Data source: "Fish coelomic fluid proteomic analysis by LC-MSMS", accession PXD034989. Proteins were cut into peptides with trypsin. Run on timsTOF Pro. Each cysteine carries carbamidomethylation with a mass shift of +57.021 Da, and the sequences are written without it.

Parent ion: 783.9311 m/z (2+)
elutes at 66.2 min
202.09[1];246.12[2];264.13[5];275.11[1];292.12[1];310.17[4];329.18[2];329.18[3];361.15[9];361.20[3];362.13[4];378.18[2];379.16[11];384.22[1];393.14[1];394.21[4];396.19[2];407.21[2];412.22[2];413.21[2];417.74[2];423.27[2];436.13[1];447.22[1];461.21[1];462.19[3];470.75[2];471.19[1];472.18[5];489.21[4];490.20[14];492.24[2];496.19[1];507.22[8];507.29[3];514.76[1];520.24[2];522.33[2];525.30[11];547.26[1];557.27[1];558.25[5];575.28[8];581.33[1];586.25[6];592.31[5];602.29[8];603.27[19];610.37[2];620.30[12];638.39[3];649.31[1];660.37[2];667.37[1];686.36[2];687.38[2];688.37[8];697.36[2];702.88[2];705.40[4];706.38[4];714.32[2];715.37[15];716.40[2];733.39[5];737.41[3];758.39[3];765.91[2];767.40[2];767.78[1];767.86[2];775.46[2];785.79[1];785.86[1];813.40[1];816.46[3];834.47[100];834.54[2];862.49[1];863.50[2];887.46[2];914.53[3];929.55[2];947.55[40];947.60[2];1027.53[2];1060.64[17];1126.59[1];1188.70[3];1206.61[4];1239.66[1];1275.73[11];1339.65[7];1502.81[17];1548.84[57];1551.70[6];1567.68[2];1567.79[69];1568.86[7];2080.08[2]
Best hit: QYSQILPGASVIYK, probability 99%
Modified residues: none | Theoretical neutral mass: 1565.8453 Da | Precursor error: +1.5 ppm | Share of listed intensity explained: 51% | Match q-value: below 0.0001 | Residues the ladder does not order: Q1-Y2, A9-S10, V11-K14
Fragment assignments:
264.13 → a2
275.11 → b2-NH3
361.15 → b3-H2O
362.13 → b3-NH3
379.16 → b3
412.22 → internal-PGASV
417.74 → y8++
489.21 → b4-H2O
490.20 → b4-NH3
492.24 → internal-YSQI
507.22 → b4
522.33 → y4
525.30 → internal-PGASVI
592.31 → a5
602.29 → b5-H2O
603.27 → b5-NH3
620.30 → b5
715.37 → b6-H2O
733.39 → b6
737.41 → y7
816.46 → y8-H2O
834.47 → y8
887.46 → b8
929.55 → y9-H2O
947.55 → y9
1027.53 → b10-H2O
1060.64 → y10
1126.59 → b11-H2O
1188.70 → y11
1239.66 → b12-H2O
1275.73 → y12